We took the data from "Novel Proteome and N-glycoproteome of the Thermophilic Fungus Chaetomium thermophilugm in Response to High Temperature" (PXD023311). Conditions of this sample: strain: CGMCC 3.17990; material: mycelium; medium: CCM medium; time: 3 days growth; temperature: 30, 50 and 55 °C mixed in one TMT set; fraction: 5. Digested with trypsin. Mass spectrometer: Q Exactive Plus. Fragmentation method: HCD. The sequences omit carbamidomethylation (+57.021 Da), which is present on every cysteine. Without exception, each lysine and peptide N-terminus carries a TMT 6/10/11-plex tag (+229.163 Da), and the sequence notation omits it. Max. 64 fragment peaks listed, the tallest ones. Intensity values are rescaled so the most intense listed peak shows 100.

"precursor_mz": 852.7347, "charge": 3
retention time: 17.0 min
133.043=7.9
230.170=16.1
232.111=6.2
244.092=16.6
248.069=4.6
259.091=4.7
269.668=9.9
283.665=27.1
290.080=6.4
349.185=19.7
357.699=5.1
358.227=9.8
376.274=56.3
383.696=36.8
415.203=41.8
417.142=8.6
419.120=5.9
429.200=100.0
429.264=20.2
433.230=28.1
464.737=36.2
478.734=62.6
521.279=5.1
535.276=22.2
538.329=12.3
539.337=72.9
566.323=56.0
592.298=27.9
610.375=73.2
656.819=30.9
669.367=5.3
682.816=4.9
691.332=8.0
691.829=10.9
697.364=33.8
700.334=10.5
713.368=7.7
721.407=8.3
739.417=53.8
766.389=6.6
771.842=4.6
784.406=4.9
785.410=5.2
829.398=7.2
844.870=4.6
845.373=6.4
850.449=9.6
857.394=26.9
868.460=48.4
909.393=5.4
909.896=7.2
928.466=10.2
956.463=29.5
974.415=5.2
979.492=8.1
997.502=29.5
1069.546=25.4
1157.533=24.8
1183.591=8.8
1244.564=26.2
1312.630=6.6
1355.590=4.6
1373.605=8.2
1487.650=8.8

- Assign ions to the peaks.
  376.274 -> y1, 539.337 -> y2, 610.375 -> y3, 739.417 -> y4, 868.460 -> y5, 997.502 -> y6, 1157.533 -> y7, 1244.564 -> y8, 1373.605 -> y9, 1487.650 -> y10, 358.227 -> b1, 429.264 -> b2, 566.323 -> b3, 283.665 -> b3^2, 697.364 -> b4, 349.185 -> b4^2, 857.394 -> b5, 429.200 -> b5^2, 956.463 -> b6, 478.734 -> b6^2, 1069.546 -> b7, 535.276 -> b7^2, 1183.591 -> b8, 592.298 -> b8^2, 1312.630 -> b9, 656.819 -> b9^2, 700.334 -> b10^2, 844.870 -> b12^2, 909.393 -> b13^2, 721.407 -> y4-18, 850.449 -> y5-18, 979.492 -> y6-18, 1355.590 -> y9-18, 691.332 -> b10-18^2, 771.842 -> b11-17^2, 538.329 -> a3, 669.367 -> a4, 829.398 -> a5, 928.466 -> a6, 244.092 -> internal NE, 248.069 -> internal SC, 259.091 -> internal EE, 290.080 -> internal CE, 419.120 -> internal CEE, 133.043 -> immonium C(cam), 230.170 -> whole tag, 691.829 -> b10-18^2 isotope, 845.373 -> b12^2 isotope, 909.896 -> b13^2 isotope

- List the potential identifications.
  QAHMCVLNESCEEEAYK [0.99]

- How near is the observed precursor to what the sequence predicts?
  The mass error is -1.5 ppm, as the calculated m/z is 852.7360.

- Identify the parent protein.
  40S ribosomal protein S12 (CTHT_0070080, G0SHH9, Chaetomium thermophilum), residues 58 to 74.

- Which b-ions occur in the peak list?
  b1, b2, b3, b4, b5, b6, b7, b8, b9, b10, b12 and b13.